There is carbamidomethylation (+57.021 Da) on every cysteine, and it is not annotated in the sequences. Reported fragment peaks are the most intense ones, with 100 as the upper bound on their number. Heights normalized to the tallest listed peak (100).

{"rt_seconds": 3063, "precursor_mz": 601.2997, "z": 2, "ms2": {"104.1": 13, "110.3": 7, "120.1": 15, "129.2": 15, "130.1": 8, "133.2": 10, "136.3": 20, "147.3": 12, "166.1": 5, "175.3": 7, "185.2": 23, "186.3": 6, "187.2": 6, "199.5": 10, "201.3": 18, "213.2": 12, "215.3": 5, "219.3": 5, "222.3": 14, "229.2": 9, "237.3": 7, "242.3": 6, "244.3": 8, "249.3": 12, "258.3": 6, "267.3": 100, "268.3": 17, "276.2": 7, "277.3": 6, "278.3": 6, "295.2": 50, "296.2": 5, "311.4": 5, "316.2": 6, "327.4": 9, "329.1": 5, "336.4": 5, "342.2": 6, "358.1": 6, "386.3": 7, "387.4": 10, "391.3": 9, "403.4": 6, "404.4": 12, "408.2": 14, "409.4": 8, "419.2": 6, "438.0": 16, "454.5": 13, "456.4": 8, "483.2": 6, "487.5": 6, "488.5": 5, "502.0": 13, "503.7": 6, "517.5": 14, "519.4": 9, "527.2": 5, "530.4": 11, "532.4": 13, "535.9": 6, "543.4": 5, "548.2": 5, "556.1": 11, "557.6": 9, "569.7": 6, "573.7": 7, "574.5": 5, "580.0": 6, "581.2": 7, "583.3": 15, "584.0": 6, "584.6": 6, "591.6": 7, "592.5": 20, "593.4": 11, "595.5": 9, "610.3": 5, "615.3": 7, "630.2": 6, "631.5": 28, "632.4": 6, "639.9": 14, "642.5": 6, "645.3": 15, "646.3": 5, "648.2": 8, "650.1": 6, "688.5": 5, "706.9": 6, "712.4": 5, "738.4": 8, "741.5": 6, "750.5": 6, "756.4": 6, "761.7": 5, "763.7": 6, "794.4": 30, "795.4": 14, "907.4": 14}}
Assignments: 147.3: y1 +K, 276.2: y2 +E, 404.4: y3 +Q, 517.5: y4 +I, 631.5: y5 +N, 794.4: y6 +Y, 907.4: y7 +L, 454.5: y7^2+, 295.2: b2 +MY, 408.2: b3 +L, 129.2: y1-18, 258.3: y2-18, 386.3: y3-18, 267.3: a2, 592.5: precursor-18^2+, 136.3: imm Y, 632.4: y5 isotope, 795.4: y6 isotope
Possible sequences: {"MYLYNIQEK": 0.99}
Modified residues: none; Elemental formula: C55H84N12O16S; Calculated monoisotopic mass: 1200.5849 Da; Bond coverage: 7 of 8; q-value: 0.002; Precursor neutral mass: 1200.585 Da; Residues whose order the peaks leave open: M1-Y2

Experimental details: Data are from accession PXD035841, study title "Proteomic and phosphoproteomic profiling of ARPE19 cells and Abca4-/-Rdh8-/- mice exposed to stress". Species in the dataset: Homo sapiens and Mus musculus. Conditions of this sample: genotype: Abca4-/-Rdh8-/- double knockout; material: retina. Digestion of the proteins employed trypsin. Fragmentation: HCD; instrument: Orbitrap Fusion Lumos. Fragment m/z values are accurate only to about 0.5.